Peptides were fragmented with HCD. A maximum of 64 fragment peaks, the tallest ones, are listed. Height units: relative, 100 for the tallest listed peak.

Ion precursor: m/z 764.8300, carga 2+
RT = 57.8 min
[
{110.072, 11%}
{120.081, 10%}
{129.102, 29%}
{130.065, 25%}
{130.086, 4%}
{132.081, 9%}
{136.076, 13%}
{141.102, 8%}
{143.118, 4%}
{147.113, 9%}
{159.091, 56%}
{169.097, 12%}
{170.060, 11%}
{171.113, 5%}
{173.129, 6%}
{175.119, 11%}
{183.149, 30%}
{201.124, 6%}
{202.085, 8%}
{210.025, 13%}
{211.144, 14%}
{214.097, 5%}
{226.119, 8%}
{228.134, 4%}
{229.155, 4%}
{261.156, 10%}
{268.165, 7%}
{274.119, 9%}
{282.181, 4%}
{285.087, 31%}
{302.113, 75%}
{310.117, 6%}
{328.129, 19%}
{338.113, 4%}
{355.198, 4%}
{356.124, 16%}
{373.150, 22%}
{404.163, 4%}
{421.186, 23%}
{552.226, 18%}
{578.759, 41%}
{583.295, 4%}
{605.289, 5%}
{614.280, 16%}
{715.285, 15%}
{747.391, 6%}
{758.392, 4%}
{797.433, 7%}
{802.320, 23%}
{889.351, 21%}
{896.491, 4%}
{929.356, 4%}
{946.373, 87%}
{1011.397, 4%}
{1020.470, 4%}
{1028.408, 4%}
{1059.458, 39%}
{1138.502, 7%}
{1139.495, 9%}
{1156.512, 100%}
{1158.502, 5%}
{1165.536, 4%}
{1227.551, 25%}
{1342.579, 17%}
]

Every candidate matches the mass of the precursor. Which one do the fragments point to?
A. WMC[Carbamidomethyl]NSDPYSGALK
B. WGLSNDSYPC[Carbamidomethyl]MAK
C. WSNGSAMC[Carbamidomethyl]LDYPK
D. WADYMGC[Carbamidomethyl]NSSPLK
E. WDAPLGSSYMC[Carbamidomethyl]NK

Which one? E, WDAPLGSSYMC[Carbamidomethyl]NK. Matched b and y ions per candidate: 2 for A, 2 for B, 3 for C, 5 for D and 16 for E.

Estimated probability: 99%
What each peak is: [(1156.512, "y10"), (946.373, "y8"), (302.113, "b2"), (159.091, "immonium W"), (578.759, "y10²⁺"), (1059.458, "y9"), (183.149, "int PL-CO"), (129.102, "y1-H2O"), (1227.551, "y11"), (802.320, "y6"), (421.186, "y3"), (373.150, "b3"), (889.351, "y7"), (552.226, "y4"), (1342.579, "y12"), (614.280, "y11²⁺"), (715.285, "y5"), (211.144, "int PL"), (136.076, "immonium Y"), (169.097, "int AP"), (261.156, "y2"), (147.113, "y1"), (1139.495, "y10-NH3"), (274.119, "a2"), (141.102, "int AP-CO"), (268.165, "int PLG"), (1138.502, "y10-H2O"), (605.289, "int PLGSSY"), (171.113, "int LG"), (929.356, "y8-NH3"), (355.198, "int PLGS"), (282.181, "int APL"), (130.086, "y1-NH3"), (143.118, "int LG-CO"), (404.163, "y3-NH3")]